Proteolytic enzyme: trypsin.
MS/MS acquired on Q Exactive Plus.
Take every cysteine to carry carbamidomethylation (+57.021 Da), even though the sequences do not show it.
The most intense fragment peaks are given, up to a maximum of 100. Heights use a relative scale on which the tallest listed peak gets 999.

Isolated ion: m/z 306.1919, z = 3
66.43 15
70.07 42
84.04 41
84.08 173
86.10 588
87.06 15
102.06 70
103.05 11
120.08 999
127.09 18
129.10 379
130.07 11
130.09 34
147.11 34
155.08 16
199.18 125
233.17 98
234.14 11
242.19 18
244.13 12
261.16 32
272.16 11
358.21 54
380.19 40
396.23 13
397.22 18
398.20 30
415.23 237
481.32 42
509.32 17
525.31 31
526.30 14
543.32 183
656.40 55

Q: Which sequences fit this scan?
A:
- FLLKGPNK 99%

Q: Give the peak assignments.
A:
imm(P) 70.07
imm(K-NH3) 84.08
imm(L/I) 86.10
imm(N) 87.06
imm(F) 120.08
int. GP-CO 127.09
y1-H2O 129.10
y1-NH3 130.09
y1 147.11
int. GP 155.08
a2 233.17
int. LK 242.19
y2-NH3 244.13
b2 261.16
y5++ 272.16
y3 358.21
y4-H2O 397.22
y4-NH3 398.20
y4 415.23
y5-NH3 526.30
y5 543.32
b6 656.40

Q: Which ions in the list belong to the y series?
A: y1, y3, y4 and y5.

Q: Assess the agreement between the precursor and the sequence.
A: The m/z should be 306.1920 in theory, so the error is -0.3 ppm.

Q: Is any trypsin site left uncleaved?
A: Yes, 1; the enzyme did not cut after K4.

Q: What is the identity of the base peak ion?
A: The identity of the m/z 120.08 peak is imm(F): the immonium ion of phenylalanine.